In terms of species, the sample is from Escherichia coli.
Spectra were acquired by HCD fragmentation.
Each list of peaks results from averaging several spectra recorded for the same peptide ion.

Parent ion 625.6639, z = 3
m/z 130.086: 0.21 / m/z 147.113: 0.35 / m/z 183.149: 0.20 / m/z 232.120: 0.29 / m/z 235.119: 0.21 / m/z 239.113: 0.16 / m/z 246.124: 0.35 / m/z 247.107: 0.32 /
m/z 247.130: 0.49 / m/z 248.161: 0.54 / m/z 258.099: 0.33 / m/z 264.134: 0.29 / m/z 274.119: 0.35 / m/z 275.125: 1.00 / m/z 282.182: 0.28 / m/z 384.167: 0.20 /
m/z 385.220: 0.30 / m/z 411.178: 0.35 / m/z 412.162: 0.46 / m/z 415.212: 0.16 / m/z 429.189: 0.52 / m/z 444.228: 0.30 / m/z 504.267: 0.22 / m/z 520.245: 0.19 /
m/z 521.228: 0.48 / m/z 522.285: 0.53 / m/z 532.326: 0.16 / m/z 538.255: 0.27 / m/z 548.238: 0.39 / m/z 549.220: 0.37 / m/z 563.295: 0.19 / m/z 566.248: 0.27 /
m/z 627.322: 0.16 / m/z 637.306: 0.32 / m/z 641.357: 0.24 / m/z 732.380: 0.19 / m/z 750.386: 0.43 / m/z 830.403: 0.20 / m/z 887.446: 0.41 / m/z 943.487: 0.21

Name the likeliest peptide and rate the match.
QYHHPLVIHLDHHTK (high, 99%)

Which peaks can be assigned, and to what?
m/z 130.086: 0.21 y1-NH3+ / m/z 147.113: 0.35 y1+ / m/z 183.149: 0.20 unassigned / m/z 232.120: 0.29 unassigned / m/z 235.119: 0.21 int(HP) / m/z 239.113: 0.16 int(HT) / m/z 246.124: 0.35 unassigned / m/z 247.107: 0.32 unassigned /
m/z 247.130: 0.49 int(HH-CO) / m/z 248.161: 0.54 y2+ / m/z 258.099: 0.33 unassigned / m/z 264.134: 0.29 a2+ / m/z 274.119: 0.35 b2-H2O+ / m/z 275.125: 1.00 int(HH) / m/z 282.182: 0.28 unassigned / m/z 384.167: 0.20 unassigned /
m/z 385.220: 0.30 y3+ / m/z 411.178: 0.35 b3-H2O+ / m/z 412.162: 0.46 b3-NH3+ / m/z 415.212: 0.16 unassigned / m/z 429.189: 0.52 b3+ / m/z 444.228: 0.30 y7++ / m/z 504.267: 0.22 y4-H2O+ / m/z 520.245: 0.19 unassigned /
m/z 521.228: 0.48 unassigned / m/z 522.285: 0.53 unassigned / m/z 532.326: 0.16 unassigned / m/z 538.255: 0.27 a4+ / m/z 548.238: 0.39 b4-H2O+ / m/z 549.220: 0.37 b4-NH3+ / m/z 563.295: 0.19 unassigned / m/z 566.248: 0.27 b4+ /
m/z 627.322: 0.16 unassigned / m/z 637.306: 0.32 y5+ / m/z 641.357: 0.24 unassigned / m/z 732.380: 0.19 y6-H2O+ / m/z 750.386: 0.43 y6+ / m/z 830.403: 0.20 unassigned / m/z 887.446: 0.41 y7+ / m/z 943.487: 0.21 unassigned

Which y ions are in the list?
y1, y2, y3, y5, y6 and y7.

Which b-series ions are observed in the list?
b3 and b4.